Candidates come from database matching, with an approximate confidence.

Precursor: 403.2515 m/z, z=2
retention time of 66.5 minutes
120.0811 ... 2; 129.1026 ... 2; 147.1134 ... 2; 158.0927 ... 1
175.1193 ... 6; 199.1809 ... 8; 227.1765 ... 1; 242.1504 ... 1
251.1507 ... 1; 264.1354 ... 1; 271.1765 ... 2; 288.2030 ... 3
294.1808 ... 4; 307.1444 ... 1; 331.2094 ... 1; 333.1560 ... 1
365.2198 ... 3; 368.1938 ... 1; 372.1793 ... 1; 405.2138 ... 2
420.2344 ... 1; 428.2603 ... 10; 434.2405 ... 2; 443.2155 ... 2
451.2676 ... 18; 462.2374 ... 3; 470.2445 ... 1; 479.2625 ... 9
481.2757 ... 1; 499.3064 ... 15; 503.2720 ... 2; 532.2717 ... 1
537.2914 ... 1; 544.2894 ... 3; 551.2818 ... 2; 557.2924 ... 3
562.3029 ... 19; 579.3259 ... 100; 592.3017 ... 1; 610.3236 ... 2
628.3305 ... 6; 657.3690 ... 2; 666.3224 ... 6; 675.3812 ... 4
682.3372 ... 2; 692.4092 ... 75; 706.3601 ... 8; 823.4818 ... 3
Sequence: LLGAYLR
Reliability: very strong
Molecular formula: C38H64N10O9 | Mass error: +3.3 ppm | Bond coverage: 5 of 6 | Source protein: AP2 domain transcription factor AP2VIII-2 (BN1205_022535, V4Z6Q7) | Order not shown by the fragments: G3-A4
Matched peaks:
579.33 → y5
692.41 → y6
562.30 → y5-NH3
451.27 → y3
199.18 → a2
175.12 → y1
675.38 → y6-NH3
288.20 → y2
271.18 → y2-NH3
405.21 → internal LGAY
434.24 → y3-NH3
227.18 → b2
242.15 → internal LGA
158.09 → y1-NH3
Likely interfering peptide: GKIEEAVNAFK (3+, m/z 402.56): y1 147.11, y2 294.18, y3 365.22, y4 479.26, b5 557.29, b6 628.33

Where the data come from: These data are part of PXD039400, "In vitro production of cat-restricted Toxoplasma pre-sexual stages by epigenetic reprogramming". Species listed for the study: Homo sapiens and Toxoplasma gondii RH. Sample details: strain: RH AP2XII-1 mAID / AP2XI-2 mAID; material: infected human foreskin fibroblast cells; genotype: AP2XII-1 and AP2XI-2 conditional double knockdown (auxin-inducible degron); treatment: indole-3-acetic acid (AP2 depletion); time: 48 h; medium: DMEM with 10% fetal bovine serum. Proteins were subjected to digestion with trypsin. MS instrument: Q Exactive HF.